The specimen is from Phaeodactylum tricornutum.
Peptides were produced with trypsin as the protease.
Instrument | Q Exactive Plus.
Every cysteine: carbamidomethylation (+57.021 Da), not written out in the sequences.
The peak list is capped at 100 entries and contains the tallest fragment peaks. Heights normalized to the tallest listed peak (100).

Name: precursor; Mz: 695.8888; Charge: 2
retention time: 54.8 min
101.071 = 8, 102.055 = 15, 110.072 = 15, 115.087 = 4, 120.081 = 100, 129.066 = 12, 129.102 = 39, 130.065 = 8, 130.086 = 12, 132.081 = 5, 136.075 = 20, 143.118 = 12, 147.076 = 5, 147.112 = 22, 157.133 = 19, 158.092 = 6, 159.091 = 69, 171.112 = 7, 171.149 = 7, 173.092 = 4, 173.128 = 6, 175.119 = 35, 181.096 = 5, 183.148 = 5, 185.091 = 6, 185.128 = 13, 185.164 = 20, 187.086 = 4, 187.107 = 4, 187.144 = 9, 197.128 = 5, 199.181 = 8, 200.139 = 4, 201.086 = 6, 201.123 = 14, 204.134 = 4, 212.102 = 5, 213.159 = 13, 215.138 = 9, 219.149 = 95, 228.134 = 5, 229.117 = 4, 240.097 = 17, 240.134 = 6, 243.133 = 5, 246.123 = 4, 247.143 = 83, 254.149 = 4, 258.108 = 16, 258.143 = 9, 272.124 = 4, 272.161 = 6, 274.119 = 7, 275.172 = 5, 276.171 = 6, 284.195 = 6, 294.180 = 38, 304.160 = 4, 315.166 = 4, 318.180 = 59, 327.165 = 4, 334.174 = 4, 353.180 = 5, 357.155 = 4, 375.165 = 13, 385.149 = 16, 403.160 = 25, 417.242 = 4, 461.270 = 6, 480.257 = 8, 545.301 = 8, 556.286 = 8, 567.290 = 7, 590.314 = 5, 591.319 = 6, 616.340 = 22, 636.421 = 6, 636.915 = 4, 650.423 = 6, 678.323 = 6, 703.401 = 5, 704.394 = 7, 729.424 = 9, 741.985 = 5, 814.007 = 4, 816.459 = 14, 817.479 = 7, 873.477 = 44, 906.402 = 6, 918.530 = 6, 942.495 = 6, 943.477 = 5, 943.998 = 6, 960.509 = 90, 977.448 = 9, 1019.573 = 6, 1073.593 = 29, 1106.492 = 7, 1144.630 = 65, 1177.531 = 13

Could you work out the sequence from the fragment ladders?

Precursor record: m/z 695.8888 | charge 2+ | neutral mass 1389.763 Da.

Series: y; read from: C-terminus; start: water plus a proton (19.018):
y1 175.119: +156.101 = R
y2 304.160: +129.041 = E
y3 417.242: +113.082 = L/I
y4 545.301: +128.059 = Q
y5 616.340: +71.039 = A
y6 729.424: +113.084 = L/I
y7 816.459: +87.035 = S
y8 873.477: +57.018 = G
y9 960.509: +87.032 = S
y10 1073.593: +113.084 = L/I
y11 1144.630: +71.037 = A
Interval from the last y ion to the full peptide (MH+): 246.14 = possibly F + V (order not shown)

Beginning at a proton (1.007), read the b ions from the N-terminus:
b2 247.143: +246.136 = possibly F + V (order not shown)
b3 318.180: +71.037 = A

From these steps alone: <246.136>ALSGSLAQLER. Read L as L or I.

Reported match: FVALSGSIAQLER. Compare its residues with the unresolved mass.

246.136 = FV (calculated 246.137)
Total: 1389.762 Da calculated, 1389.763 Da from the precursor.

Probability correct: 99%
Ion assignments: Q immonium 101.07, E immonium 102.06, F immonium 120.08, internal VA-CO 143.12, internal AL-CO 157.13, y1-NH3 158.09, internal VA 171.11, internal LS-CO 173.13, y1 175.12, internal AL 185.13, internal LS 201.12, internal LE-CO 215.14, a2 219.15, internal LSG-H2O 240.13, internal LE 243.13, b2 247.14, internal ALS-H2O 254.15, internal LSG 258.14, internal ALS 272.16, internal VAL 284.20, y2 304.16, b3 318.18, y3 417.24, y4 545.30, y5 616.34, y6 729.42, y7 816.46, y8 873.48, y9-H2O 942.50, y9-NH3 943.48, y9 960.51, y10 1073.59, y11 1144.63